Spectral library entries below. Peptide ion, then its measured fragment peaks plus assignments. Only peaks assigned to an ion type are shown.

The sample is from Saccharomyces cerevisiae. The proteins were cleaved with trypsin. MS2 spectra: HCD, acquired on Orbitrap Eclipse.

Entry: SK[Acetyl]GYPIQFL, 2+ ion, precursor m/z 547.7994
120.081 <100> [imm(F)]
126.091 <64> [imm(K(ac)-NH3)]
132.102 <15> [y1]
258.146 <12> [b2]
279.171 <44> [y2]
315.167 <26> [b3]
339.204 <33> [internal PIQ]
389.220 <11> [y3-H2O]
450.236 <18> [a4]
478.231 <43> [b4]
502.266 <11> [internal YPIQ]
575.284 <23> [b5]
688.367 <23> [b6]
816.425 <13> [b7]
Est. probability: 0.90
Competing matches: [Acetyl]-SKGYPIQFL (0.10)

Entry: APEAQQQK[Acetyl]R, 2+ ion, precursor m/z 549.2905
126.091 <15> [imm(K(ac)-NH3)]
141.102 <37> [a2]
169.097 <28> [b2]
175.119 <22> [y1]
199.108 <20> [internal PE-CO]
201.087 <7> [internal EA]
227.103 <32> [internal PE]
270.145 <5> [a3]
280.129 <8> [b3-H2O]
298.140 <44> [b3]
341.183 <5> [a4]
345.225 <16> [y2]
369.177 <9> [b4]
426.200 <8> [internal PEAQ]
456.259 <4> [y3-NH3]
473.283 <24> [y3]
497.238 <6> [b5]
504.764 <5> [y8-H2O++]
505.260 <19> [y8-NH3++]
513.771 <100> [y8++]
540.776 <5> [parent-NH3++]
584.318 <8> [y4-NH3]
601.343 <49> [y4]
712.375 <17> [y5-NH3]
729.401 <49> [y5]
783.412 <9> [y6-NH3]
800.438 <97> [y6]
911.471 <8> [y7-H2O]
912.451 <6> [y7-NH3]
929.481 <84> [y7]
1026.534 <10> [y8]
Est. probability: 0.99

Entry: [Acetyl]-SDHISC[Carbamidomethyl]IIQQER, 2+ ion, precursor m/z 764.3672
175.119 <9> [y1]
223.156 <3> [internal HI-CO]
251.150 <2> [internal HI]
253.094 <2> [internal DH]
354.142 <21> [a3]
364.126 <3> [b3-H2O]
382.137 <62> [b3]
432.221 <5> [y3]
467.226 <8> [a4]
495.221 <19> [b4]
560.280 <10> [y4]
582.253 <8> [b5]
642.331 <8> [y10++]
673.364 <10> [y5]
699.846 <2> [y11++]
724.274 <3> [b6-H2O]
742.286 <3> [b6]
755.362 <9> [parent-H2O++]
755.860 <11> [parent-NH3++]
786.448 <8> [y6]
855.368 <5> [b7]
946.478 <15> [y7]
968.452 <5> [b8]
1033.511 <100> [y8]
1146.596 <30> [y9]
Est. probability: 0.90

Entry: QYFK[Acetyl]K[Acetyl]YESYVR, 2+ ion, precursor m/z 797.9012
136.076 <16> [imm(Y)]
175.119 <49> [y1]
264.135 <32> [a2]
274.119 <17> [b2-H2O]
292.130 <13> [b2]
318.182 <11> [internal FK[Acetyl]]
341.219 <10> [internal K[Acetyl]K[Acetyl]]
439.199 <16> [b3]
524.284 <33> [y4]
578.805 <10> [y8++]
592.279 <15> [b4-NH3]
653.327 <33> [y5]
788.894 <63> [parent-H2O++]
789.396 <72> [parent-H2O++ isotope]
816.389 <96> [y6]
986.494 <100> [y7]
1156.600 <58> [y8]
1303.668 <64> [y9]
Est. probability: 0.90